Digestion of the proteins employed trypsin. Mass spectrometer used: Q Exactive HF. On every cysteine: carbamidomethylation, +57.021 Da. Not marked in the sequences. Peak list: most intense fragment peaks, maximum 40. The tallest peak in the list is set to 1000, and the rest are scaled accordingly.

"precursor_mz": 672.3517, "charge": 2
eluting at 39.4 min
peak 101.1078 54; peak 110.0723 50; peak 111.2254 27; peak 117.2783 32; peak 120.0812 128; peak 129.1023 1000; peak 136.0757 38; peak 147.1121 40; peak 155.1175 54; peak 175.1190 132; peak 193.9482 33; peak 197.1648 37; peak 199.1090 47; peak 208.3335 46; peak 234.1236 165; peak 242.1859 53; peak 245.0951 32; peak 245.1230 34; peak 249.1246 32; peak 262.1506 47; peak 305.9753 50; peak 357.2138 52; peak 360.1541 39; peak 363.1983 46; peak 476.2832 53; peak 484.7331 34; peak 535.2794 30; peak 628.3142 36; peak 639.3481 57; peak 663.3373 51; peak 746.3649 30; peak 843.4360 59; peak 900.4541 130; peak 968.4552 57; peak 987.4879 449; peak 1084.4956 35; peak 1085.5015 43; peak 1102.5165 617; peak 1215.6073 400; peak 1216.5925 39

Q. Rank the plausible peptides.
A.
1. KLDSGGFYITSR [99%]

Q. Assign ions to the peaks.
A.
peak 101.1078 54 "a1"; peak 110.0723 50 "unassigned"; peak 111.2254 27 "unassigned"; peak 117.2783 32 "unassigned"; peak 120.0812 128 "imm(F)"; peak 129.1023 1000 "unassigned"; peak 136.0757 38 "imm(Y)"; peak 147.1121 40 "unassigned"; peak 155.1175 54 "unassigned"; peak 175.1190 132 "y1"; peak 193.9482 33 "unassigned"; peak 197.1648 37 "unassigned"; peak 199.1090 47 "unassigned"; peak 208.3335 46 "unassigned"; peak 234.1236 165 "unassigned"; peak 242.1859 53 "b2"; peak 245.0951 32 "unassigned"; peak 245.1230 34 "y2-NH3"; peak 249.1246 32 "unassigned"; peak 262.1506 47 "y2"; peak 305.9753 50 "unassigned"; peak 357.2138 52 "b3"; peak 360.1541 39 "unassigned"; peak 363.1983 46 "y3"; peak 476.2832 53 "y4"; peak 484.7331 34 "unassigned"; peak 535.2794 30 "unassigned"; peak 628.3142 36 "unassigned"; peak 639.3481 57 "y5"; peak 663.3373 51 "unassigned"; peak 746.3649 30 "unassigned"; peak 843.4360 59 "y7"; peak 900.4541 130 "y8"; peak 968.4552 57 "unassigned"; peak 987.4879 449 "y9"; peak 1084.4956 35 "y10-H2O"; peak 1085.5015 43 "y10-NH3"; peak 1102.5165 617 "y10"; peak 1215.6073 400 "y11"; peak 1216.5925 39 "unassigned"

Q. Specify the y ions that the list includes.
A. y1, y2, y3, y4, y5, y7, y8, y9, y10 and y11.

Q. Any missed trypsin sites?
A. 1 left uncut: after K1.

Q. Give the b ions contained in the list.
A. b2 and b3.